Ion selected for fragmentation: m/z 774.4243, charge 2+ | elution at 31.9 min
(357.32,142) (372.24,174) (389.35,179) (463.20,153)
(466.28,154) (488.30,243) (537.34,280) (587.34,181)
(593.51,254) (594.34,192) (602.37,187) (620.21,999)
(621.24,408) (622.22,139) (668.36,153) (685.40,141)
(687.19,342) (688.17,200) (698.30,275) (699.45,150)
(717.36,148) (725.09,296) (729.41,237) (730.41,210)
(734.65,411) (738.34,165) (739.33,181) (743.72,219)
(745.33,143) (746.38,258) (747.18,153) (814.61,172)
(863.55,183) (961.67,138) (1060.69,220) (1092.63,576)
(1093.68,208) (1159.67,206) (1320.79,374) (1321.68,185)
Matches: {"VKEVTQEFVVQNK": 0.99}
Calculated mass: 1546.8355 Da; Error: -0.9 ppm; Matched intensity: 45%; Precursor neutral mass: 1546.834 Da; Residues the ladder does not order: T5-Q6, Q11-K13
Peak annotations: 389.35 -> y3; 488.30 -> y4; 587.34 -> y5; 734.65 -> y6; 863.55 -> y7; 1092.63 -> y9; 1320.79 -> y11; 725.09 -> y12++; 357.32 -> b3; 685.40 -> b6; 814.61 -> b7; 961.67 -> b8; 1060.69 -> b9; 1159.67 -> b10; 372.24 -> y3-NH3; 717.36 -> y6-NH3; 668.36 -> b6-NH3; 1093.68 -> y9 M+1; 1321.68 -> y11 M+1

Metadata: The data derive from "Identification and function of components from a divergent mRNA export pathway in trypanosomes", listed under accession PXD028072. Sample species: Trypanosoma cruzi Dm28c. Recorded for this sample: strain: Dm28c; treatment: pull-down bait TceIF4AIII. The protease here was trypsin. Recorded on LTQ Orbitrap XL ETD. The fragment scans are low resolution (about ±0.5 m/z).